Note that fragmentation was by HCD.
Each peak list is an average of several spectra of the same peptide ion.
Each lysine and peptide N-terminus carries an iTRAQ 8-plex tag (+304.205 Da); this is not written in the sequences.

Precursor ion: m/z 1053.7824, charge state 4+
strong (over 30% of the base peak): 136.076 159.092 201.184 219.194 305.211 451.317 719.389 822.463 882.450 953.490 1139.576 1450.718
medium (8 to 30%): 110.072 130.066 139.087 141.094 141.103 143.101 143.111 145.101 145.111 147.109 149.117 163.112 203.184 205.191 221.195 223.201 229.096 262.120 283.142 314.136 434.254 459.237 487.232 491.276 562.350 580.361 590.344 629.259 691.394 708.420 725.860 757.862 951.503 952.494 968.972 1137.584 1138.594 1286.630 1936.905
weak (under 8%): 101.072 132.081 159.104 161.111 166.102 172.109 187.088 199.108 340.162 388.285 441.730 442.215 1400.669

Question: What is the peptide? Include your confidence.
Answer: EGVEYAWFNNVETKPGQGFPTDWENQEK
Confidence: 0.99

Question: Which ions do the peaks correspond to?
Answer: 451.317 -> y1+, 580.361 -> y2+, 708.420 -> y3+, 822.463 -> y4+, 951.503 -> y5+, 1137.584 -> y6+, 1450.718 -> y9+, 725.860 -> y9++, 968.972 -> y14++, 434.254 -> b1+, 491.276 -> b2+, 590.344 -> b3+, 719.389 -> b4+, 882.450 -> b5+, 953.490 -> b6+, 1139.576 -> b7+, 1286.630 -> b8+, 1400.669 -> b9+, 1138.594 -> b14++, 691.394 -> y3-NH3+, 562.350 -> a3+, 199.108 -> internal PT, 229.096 -> internal NN, 262.120 -> internal FN, 283.142 -> internal PGQ, 314.136 -> internal PTD, 340.162 -> internal PGQG, 487.232 -> internal PGQGF, 629.259 -> internal PTDWE, 101.072 -> Q immonium, 136.076 -> Y immonium, 159.092 -> W immonium, 305.211 -> tag ion, 952.494 -> y5+ isotope

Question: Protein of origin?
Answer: Respiratory nitrate reductase 1 beta chain (narH, P11349), residues 34 to 61.

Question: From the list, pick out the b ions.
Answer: b1, b2, b3, b4, b5, b6, b7, b8, b9 and b14.

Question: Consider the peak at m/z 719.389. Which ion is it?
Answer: m/z 719.389 = b4+; the first 4 residues (EGVE), charge 1+.